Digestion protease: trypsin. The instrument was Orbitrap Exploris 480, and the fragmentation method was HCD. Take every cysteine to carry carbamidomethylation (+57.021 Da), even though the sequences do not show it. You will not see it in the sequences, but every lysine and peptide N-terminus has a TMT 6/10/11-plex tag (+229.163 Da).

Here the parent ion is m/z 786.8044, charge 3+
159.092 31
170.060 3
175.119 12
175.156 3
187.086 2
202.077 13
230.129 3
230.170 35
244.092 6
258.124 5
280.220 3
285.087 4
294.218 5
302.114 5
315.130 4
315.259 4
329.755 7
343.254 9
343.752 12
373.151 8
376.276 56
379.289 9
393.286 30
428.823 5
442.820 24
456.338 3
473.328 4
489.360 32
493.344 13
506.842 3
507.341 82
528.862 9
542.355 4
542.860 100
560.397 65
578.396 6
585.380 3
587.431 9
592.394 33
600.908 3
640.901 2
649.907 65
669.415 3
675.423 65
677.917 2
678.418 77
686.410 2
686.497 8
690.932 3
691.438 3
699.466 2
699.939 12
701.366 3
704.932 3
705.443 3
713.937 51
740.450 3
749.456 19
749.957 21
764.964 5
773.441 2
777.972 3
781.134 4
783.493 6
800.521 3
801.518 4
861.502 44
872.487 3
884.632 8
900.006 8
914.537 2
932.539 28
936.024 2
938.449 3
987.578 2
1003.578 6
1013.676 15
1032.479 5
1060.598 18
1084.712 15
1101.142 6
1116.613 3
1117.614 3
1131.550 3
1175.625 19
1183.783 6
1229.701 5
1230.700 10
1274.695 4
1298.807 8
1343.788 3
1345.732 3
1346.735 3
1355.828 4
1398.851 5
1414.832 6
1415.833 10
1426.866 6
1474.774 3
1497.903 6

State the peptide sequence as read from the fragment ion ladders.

The precursor ion at m/z 786.8044 carries charge 3+, so its neutral mass is 2357.391 Da.

y ladder (C-terminus first), start = water + proton (19.018):
y1 376.276: +357.258 = K(+229.16)
y2 489.360: +113.084 = L/I
y3 560.397: +71.037 = A
y4 675.423: +115.026 = D
y5 861.502: +186.079 = W
y6 932.539: +71.037 = A
y7 1003.578: +71.039 = A
y8 1060.598: +57.020 = G
y9 1175.625: +115.027 = possibly D
y10 1274.695: +99.070 = V
y11 1345.732: +71.037 = A
y12 1474.774: +129.042 = E
Last y -> MH+ (whole peptide): 883.62 = an open gap

b ladder from the N-terminus, baseline proton = 1.007:
b1 587.431: +586.424 = K(+229.16) with the terminal +229.16
b2 686.497: +99.066 = V
b4 884.632: +198.135 = possibly V + V
b5 1013.676: +129.044 = E
b6 1084.712: +71.036 = A
b7 1183.783: +99.071 = V
b8 1298.807: +115.024 = possibly D
b9 1355.828: +57.021 = G
b10 1426.866: +71.038 = A
b11 1497.903: +71.037 = A

Sequence with mass gaps: KV[gap 198.135]EAV[gap 115.024]GAAWDALK. L is written for L/I.

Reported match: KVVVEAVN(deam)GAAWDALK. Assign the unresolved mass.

- VV: calculated 198.137, observed 198.135
- N(deam): calculated 115.027, observed 115.024
The whole peptide comes to 2357.393 Da, against 2357.391 measured.

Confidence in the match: 0.99
Fragment assignments:
- W immonium, 159.092
- int. AW-CO, 230.129
- tag ion, 230.170
- int. N(deam)GA, 244.092
- int. AW, 258.124
- b1++, 294.218
- int. WD, 302.114
- int. N(deam)GAA, 315.130
- b2++, 343.752
- int. AWD, 373.151
- y1, 376.276
- b3++, 393.286
- b4++, 442.820
- y2, 489.360
- b5++, 507.341
- b6++, 542.860
- y3, 560.397
- b1, 587.431
- b7++, 592.394
- b8-H2O++, 640.901
- b8++, 649.907
- b9-H2O++, 669.415
- y4, 675.423
- b9++, 678.418
- b2, 686.497
- b10-H2O++, 704.932
- b10++, 713.937
- b11-H2O++, 740.450
- b11++, 749.456
- b11++ M+1, 749.957
- p-NH3+++, 781.134
- y5, 861.502
- b4, 884.632
- b13++, 900.006
- y6-H2O, 914.537
- y6, 932.539
- y7, 1003.578
- b5, 1013.676
- y8, 1060.598
- b6, 1084.712
- y9, 1175.625
- b7, 1183.783
- y10, 1274.695
- b8, 1298.807
- y11, 1345.732
- y11 M+1, 1346.735
- b9, 1355.828
- b10, 1426.866
- y12, 1474.774
- b11, 1497.903